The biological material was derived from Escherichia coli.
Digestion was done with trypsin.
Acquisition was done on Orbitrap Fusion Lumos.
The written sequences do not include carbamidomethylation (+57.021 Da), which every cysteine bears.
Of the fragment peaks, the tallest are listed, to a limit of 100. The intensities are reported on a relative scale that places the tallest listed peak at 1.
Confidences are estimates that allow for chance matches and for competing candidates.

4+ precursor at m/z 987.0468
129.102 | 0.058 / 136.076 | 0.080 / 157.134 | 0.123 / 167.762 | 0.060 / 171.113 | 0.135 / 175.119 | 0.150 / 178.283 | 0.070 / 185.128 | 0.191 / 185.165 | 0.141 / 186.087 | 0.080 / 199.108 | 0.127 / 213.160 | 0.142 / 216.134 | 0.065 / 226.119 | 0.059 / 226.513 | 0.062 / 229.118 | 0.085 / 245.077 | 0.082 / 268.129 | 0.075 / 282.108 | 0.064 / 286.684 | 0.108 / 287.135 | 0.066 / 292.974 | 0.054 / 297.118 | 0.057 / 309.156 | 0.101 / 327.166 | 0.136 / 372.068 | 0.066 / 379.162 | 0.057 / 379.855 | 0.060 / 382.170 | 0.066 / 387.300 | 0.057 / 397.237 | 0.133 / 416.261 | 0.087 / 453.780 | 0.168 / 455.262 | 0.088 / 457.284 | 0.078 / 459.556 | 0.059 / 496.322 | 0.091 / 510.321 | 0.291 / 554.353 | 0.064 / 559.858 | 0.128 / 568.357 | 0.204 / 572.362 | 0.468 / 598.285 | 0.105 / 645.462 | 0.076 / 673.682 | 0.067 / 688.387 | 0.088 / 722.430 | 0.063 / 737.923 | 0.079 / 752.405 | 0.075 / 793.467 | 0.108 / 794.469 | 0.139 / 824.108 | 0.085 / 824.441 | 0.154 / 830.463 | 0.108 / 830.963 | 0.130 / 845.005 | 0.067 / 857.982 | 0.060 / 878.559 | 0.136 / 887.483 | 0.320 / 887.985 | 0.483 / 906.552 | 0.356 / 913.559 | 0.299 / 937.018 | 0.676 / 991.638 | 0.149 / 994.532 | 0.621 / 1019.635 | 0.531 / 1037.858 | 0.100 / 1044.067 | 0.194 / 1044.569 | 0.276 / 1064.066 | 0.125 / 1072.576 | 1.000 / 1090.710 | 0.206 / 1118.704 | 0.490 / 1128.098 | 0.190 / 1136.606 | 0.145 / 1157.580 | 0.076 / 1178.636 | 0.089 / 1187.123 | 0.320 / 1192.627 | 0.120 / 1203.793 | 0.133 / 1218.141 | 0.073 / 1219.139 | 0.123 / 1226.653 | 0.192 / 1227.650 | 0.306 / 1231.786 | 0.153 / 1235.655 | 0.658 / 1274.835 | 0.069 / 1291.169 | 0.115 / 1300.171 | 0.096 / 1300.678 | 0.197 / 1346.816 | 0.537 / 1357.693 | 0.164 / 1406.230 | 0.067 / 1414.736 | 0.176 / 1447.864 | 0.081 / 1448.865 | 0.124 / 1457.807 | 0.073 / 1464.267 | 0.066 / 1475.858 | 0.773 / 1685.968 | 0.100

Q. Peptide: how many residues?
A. It contains 35 residues.

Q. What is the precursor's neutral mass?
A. Taking the proton mass 1.00728 off the m/z and then multiplying by 4 gives 3944.158 Da.

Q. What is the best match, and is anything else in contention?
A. ALLNRPQLLVLDEPTQGVDVNGQVALYDLIDQLRR (confidence 0.99)

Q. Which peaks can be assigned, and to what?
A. 136.076: imm(Y); 157.134: a2; 171.113: int(VA); 175.119: y1; 185.128: b2; 185.165: int(LV-CO); 186.087: int(QG); 199.108: int(PT); 213.160: int(LV); 226.119: int(PQ); 229.118: int(LD); 245.077: int(DE); 286.684: y4++; 287.135: int(TQG); 309.156: int(PTQ-H2O); 327.166: int(PTQ); 397.237: b7++; 453.780: b8++; 457.284: y7++; 510.321: b9++; 554.353: y4-H2O; 559.858: b10++; 568.357: b5; 572.362: y4; 598.285: int(PTQGVD); 688.387: y11++; 737.923: y12++; 793.467: b7; 824.108: y22+++; 824.441: y22+++ iso1; 830.463: y14++; 830.963: y14++ iso1; 878.559: a8; 887.483: y15++; 887.985: y15++ iso1; 906.552: b8; 913.559: y7; 937.018: y16++; 991.638: a9; 994.532: y17++; 1019.635: b9; 1044.067: y18++; 1044.569: y18++ iso1; 1064.066: y19-NH3++; 1072.576: y19++; 1090.710: a10; 1118.704: b10; 1128.098: y20-NH3++; 1136.606: y20++; 1178.636: y31+++; 1187.123: y21++; 1203.793: a11; 1226.653: y22-H2O++; 1227.650: b23-NH3++; 1231.786: b11; 1235.655: y22++; 1291.169: y23-H2O++; 1300.171: y23++; 1300.678: y23++ iso1; 1346.816: b12; 1357.693: y24++; 1447.864: a13; 1448.865: a13 iso1; 1457.807: y12-NH3; 1475.858: b13

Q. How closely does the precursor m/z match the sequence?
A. Calculation gives m/z 987.0444, hence an error of +2.5 ppm.

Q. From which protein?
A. Zinc import ATP-binding protein ZnuC (znuC, P0A9X3), residues 134 to 168.